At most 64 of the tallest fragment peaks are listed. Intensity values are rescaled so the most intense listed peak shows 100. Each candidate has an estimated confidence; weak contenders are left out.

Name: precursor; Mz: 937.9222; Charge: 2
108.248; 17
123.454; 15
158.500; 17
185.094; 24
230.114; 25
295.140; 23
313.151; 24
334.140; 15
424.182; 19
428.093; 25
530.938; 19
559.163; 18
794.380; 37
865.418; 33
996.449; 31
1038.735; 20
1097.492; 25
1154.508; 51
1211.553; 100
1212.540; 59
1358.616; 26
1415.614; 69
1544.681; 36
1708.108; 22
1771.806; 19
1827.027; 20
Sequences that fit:
#1 GATTEGFGGTMATQENFR (0.99)
PTMs: none
Formula: C78H119N23O29S
Calculated mass: 1873.8265 Da
Mass error: +1.8 ppm
Explained intensity: 60%
Bond coverage: 10 of 17
Precursor neutral mass: 1873.830 Da
Fragment matches: 230.114 -> b3, 313.151 -> b4-H2O, 334.140 -> int(EGF), 794.380 -> y6, 865.418 -> y7, 996.449 -> y8, 1097.492 -> y9, 1154.508 -> y10, 1211.553 -> y11, 1358.616 -> y12, 1415.614 -> y13, 1544.681 -> y14

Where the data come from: The sample was digested using trypsin. Instrument used: Q Exactive HF. Fragmentation used: HCD.